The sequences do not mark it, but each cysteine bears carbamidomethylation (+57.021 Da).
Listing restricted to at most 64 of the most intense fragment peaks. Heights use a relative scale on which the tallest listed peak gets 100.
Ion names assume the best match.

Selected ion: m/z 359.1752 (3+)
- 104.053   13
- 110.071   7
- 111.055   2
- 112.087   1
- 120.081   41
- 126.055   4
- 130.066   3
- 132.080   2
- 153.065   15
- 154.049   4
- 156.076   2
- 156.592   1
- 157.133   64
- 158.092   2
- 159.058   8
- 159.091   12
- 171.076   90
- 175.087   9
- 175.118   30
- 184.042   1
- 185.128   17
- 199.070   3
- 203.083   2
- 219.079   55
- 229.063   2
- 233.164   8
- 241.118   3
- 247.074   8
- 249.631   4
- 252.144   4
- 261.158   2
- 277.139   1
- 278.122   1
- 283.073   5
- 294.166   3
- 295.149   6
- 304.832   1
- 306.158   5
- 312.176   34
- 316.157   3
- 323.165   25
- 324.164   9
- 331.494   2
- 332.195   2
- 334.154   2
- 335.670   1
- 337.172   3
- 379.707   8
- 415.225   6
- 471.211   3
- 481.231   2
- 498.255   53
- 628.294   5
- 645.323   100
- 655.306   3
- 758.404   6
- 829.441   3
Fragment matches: Imm-M 104.053, Imm-H 110.071, Imm-R-NH3 112.087, Imm-F 120.081, y2^2 156.592, internal AI-CO 157.133, y1-NH3 158.092, Imm-W 159.091, internal MA-CO 175.087, y1 175.118, internal AI 185.128, internal MA 203.083, a2 219.079, b2-H2O 229.063, internal IF-CO 233.164, y3-NH3^2 241.118, b2 247.074, y3^2 249.631, internal IF 261.158, y2-H2O 294.166, y2-NH3 295.149, internal FW-CO 306.158, y2 312.176, y4^2 323.165, internal AIF 332.195, internal FW 334.154, y5^2 379.707, y6^2 415.225, internal FWH 471.211, y3-NH3 481.231, y3 498.255, y4-NH3 628.294, y4 645.323, y5 758.404, y6 829.441
Candidates, best first:
#1 DMAIFWHR, confident, 99%
Modifications: none
Mass error: -2.9 ppm
Matched intensity: 77%
Bond coverage: 6 of 7
Source protein: Germinal-center associated nuclear protein (MCM3AP, O60318)
Position in protein: 497-504
Species: Homo sapiens
Observed mass: 1074.504 Da

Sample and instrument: The origin of the sample is Homo sapiens. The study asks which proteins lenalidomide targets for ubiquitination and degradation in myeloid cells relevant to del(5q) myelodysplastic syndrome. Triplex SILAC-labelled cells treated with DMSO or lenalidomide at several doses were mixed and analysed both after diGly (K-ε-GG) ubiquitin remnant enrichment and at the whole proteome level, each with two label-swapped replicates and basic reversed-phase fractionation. Recorded for this sample: extract: whole proteome; method: triplex SILAC (light/medium/heavy), basic reversed-phase fractionation, Q Exactive; silac mix: light lenalidomide 1 uM, medium lenalidomide 10 uM, heavy DMSO; fraction: 15. The peptides come from proteins digested with trypsin. The data were collected using HCD fragmentation.